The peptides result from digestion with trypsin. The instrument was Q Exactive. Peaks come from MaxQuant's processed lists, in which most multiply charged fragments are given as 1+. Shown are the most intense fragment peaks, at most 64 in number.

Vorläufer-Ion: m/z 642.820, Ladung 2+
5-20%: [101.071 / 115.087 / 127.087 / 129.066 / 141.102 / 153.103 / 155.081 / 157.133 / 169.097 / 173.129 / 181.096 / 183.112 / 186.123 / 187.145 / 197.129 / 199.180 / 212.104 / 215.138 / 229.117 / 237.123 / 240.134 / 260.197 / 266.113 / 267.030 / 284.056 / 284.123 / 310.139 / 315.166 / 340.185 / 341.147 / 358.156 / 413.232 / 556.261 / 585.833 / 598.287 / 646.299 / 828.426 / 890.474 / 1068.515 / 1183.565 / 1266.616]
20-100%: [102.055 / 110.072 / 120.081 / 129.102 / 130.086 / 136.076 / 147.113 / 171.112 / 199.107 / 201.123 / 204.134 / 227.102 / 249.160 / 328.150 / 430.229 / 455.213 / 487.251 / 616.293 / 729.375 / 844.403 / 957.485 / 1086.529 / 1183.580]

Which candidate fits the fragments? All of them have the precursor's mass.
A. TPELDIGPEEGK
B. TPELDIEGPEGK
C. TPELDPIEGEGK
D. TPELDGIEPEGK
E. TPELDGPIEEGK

B fits best. Count the b and y ions that match: 11 for A, 13 for B, 10 for C, 11 for D and 10 for E.

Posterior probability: 99%
Matched peaks:
102.055: Imm-E
127.087: int. GP-CO
129.102: y1-H2O
130.086: y1-NH3
147.113: y1
155.081: int. GP
171.112: a2
181.096: b2-H2O
186.123: y2-H2O
199.107: b2
201.123: int. LD-CO
204.134: y2
227.102: int. PE
229.117: int. LD
266.113: int. EGP-H2O
284.123: int. EGP
310.139: b3-H2O
315.166: y3-H2O
328.150: b3
340.185: int. PEL
341.147: int. GPEG
430.229: y4
455.213: int. PELD
487.251: y5
556.261: b5
598.287: y6-H2O
616.293: y6
729.375: y7
844.403: y8
957.485: y9
1068.515: y10-H2O
1086.529: y10
1183.580: y11